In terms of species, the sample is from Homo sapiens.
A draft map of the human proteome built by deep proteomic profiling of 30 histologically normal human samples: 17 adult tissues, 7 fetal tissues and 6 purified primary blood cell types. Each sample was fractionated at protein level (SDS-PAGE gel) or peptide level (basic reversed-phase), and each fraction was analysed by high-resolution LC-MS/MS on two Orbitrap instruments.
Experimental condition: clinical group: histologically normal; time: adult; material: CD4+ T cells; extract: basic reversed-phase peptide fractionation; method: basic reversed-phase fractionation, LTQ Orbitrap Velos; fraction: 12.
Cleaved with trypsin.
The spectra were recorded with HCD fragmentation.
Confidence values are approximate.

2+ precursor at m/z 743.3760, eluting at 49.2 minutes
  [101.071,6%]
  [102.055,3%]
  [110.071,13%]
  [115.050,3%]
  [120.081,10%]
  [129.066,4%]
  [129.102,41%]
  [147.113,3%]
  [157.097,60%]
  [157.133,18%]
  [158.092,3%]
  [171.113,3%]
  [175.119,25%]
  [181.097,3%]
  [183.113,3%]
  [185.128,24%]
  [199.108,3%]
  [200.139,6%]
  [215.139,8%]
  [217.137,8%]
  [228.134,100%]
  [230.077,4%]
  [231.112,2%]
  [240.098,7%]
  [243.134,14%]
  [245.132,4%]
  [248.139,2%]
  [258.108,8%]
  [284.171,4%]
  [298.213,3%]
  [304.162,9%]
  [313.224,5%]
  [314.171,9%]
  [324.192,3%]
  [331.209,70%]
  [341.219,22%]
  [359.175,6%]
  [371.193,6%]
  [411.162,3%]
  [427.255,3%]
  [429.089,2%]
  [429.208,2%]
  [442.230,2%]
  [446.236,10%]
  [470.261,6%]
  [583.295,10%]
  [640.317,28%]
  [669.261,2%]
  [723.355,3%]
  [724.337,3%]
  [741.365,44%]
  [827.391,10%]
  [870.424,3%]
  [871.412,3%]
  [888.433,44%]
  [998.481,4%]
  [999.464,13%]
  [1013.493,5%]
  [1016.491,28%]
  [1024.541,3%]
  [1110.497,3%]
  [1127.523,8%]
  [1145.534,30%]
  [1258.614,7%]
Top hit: [Carbamyl]-LALEQFTGHDGVR
Posterior probability: 99%
PTMs: carbamylation on the N-terminus | Formula: C64H100N20O21 | Theoretical neutral mass: 1484.7372 Da | Error: +0.2 ppm | Bond coverage: 11 of 12 | Source protein: Tectonin beta-propeller repeat-containing protein 1 (TECPR1, Q7Z6L1) | Protein's organism: Homo sapiens | Observed mass: 1484.737 Da | Order not shown by the fragments: G11-V12
Fragment annotation: y1 (175.119), y3 (331.209), y4 (446.236), y5 (583.295), y6 (640.317), y7 (741.365), y8 (888.433), y9 (1016.491), y10 (1145.534), y11 (1258.614), b1 (157.097), b2 (228.134), b3 (341.219), b4 (470.261), y1-NH3 (158.092), y4-NH3 (429.208), y7-H2O (723.355), y7-NH3 (724.337), y8-H2O (870.424), y8-NH3 (871.412), y9-H2O (998.481), y9-NH3 (999.464), y10-H2O (1127.523), a1 (129.102), a2 (200.139), a3 (313.224), internal-AL-CO (157.133), internal-AL (185.128), internal-LE-CO (215.139), internal-EQ-H2O (240.098), internal-LE (243.134), internal-EQ (258.108), internal-ALE (314.171), internal-LEQ (371.193), internal-TGHD (411.162), internal-ALEQ (442.230), Imm-Q (101.071), Imm-E (102.055), Imm-H (110.071), Imm-F (120.081)